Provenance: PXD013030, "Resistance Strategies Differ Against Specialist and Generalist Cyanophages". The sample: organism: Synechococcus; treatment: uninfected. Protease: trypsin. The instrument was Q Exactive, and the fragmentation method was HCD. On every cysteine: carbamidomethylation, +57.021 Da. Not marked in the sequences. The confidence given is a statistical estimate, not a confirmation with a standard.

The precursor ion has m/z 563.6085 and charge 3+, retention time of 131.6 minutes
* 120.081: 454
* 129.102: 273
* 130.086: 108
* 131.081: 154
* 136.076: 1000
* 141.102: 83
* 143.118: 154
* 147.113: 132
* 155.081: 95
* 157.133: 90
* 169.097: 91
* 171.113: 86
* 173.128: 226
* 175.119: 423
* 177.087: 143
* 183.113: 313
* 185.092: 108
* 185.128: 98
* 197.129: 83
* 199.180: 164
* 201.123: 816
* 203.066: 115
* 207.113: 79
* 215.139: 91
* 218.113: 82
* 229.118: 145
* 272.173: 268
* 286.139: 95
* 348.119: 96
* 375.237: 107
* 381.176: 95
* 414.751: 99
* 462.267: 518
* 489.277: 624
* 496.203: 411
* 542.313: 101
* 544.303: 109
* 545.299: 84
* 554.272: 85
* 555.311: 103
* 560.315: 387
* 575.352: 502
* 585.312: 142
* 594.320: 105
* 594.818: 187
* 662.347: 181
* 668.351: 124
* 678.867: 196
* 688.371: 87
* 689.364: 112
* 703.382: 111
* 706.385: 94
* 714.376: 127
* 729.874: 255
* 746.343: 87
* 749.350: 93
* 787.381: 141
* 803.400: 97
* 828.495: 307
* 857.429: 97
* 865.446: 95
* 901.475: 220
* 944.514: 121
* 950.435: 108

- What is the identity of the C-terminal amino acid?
  R (arginine).

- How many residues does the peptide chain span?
  16 amino acid residues.

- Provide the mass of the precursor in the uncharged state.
  That works out to 1687.804 Da: (m/z − 1.00728) × 3.

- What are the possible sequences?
  DSYPGPEDPGVISVTR (secure)

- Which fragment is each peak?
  {"136.076": "Imm-Y", "175.119": "y1", "203.066": "b2", "348.119": "b3-18", "375.237": "y3", "381.176": "PGPE internal", "414.751": "y8(2+)", "462.267": "y4", "496.203": "PGPED internal", "575.352": "y5", "585.312": "y11(2+)", "662.347": "y13(2+)", "828.495": "y8"}
Probably co-isolated: LAGELM(ox)DAANEAGSAVR (3+, m/z 564.27): b2 185.128, y5 489.277, y6 560.315, b7 746.343, y8 803.400